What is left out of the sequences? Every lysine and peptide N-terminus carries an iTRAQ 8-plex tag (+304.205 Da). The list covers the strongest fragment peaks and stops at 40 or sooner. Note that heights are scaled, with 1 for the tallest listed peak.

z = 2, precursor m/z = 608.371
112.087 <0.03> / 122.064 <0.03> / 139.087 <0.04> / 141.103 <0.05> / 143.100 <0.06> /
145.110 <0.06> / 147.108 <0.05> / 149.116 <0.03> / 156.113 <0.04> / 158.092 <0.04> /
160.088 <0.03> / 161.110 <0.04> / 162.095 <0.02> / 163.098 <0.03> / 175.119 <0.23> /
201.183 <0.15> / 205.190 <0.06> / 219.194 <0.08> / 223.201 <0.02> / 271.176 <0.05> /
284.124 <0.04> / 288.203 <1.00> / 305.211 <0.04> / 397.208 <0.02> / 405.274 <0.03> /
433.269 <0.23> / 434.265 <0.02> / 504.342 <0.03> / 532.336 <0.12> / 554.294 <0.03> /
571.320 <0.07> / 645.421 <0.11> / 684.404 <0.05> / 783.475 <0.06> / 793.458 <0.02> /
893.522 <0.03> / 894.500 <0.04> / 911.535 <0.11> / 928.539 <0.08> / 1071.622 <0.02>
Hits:
1. QVLPADLR (99%)
Elemental formula: C47[13C]7H94N15[15N]O15
Share of listed intensity explained: 69%
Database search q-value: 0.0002
Fragment assignments:
112.087 <0.03> "immonium R-NH3" / 122.064 <0.03> "unassigned" / 139.087 <0.04> "unassigned" / 141.103 <0.05> "unassigned" / 143.100 <0.06> "unassigned" /
145.110 <0.06> "unassigned" / 147.108 <0.05> "unassigned" / 149.116 <0.03> "unassigned" / 156.113 <0.04> "unassigned" / 158.092 <0.04> "y1-NH3" /
160.088 <0.03> "unassigned" / 161.110 <0.04> "unassigned" / 162.095 <0.02> "unassigned" / 163.098 <0.03> "unassigned" / 175.119 <0.23> "y1" /
201.183 <0.15> "unassigned" / 205.190 <0.06> "unassigned" / 219.194 <0.08> "unassigned" / 223.201 <0.02> "unassigned" / 271.176 <0.05> "y2-NH3" /
284.124 <0.04> "internal PAD" / 288.203 <1.00> "y2" / 305.211 <0.04> "tag ion" / 397.208 <0.02> "internal LPAD" / 405.274 <0.03> "a1" /
433.269 <0.23> "b1" / 434.265 <0.02> "unassigned" / 504.342 <0.03> "a2" / 532.336 <0.12> "b2" / 554.294 <0.03> "y5-NH3" /
571.320 <0.07> "y5" / 645.421 <0.11> "b3" / 684.404 <0.05> "y6" / 783.475 <0.06> "y7" / 793.458 <0.02> "unassigned" /
893.522 <0.03> "unassigned" / 894.500 <0.04> "unassigned" / 911.535 <0.11> "unassigned" / 928.539 <0.08> "b6" / 1071.622 <0.02> "unassigned"

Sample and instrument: Biological source: Acanthochromis polyacanthus. Experimental condition: material: whole brain; time: juvenile, 5 weeks old; extract: protein, tryptic peptides, SCX fractionated; mixed channels: control and elevated CO2 (short-term, long-term, inter-generational) for sensitive and tolerant parental phenotypes. Digestion enzyme: trypsin. The instrument was Q Exactive HF.